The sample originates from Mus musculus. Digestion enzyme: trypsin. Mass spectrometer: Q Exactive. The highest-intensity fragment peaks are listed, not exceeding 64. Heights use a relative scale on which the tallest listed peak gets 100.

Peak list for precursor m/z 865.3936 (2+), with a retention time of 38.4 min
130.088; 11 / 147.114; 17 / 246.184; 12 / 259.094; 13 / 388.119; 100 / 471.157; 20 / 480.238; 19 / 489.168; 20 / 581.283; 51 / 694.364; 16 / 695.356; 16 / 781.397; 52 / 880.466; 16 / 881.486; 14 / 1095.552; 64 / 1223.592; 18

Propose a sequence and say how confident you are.
EEM[+15.9949]TQSQVSITCMVK 99%

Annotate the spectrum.
130.088 y1-17, 147.114 y1, 246.184 y2, 259.094 b2, 388.119 b3-18, 480.238 y4, 489.168 b4-18, 581.283 y5, 694.364 y6, 781.397 y7, 880.466 y8, 1095.552 y10, 1223.592 y11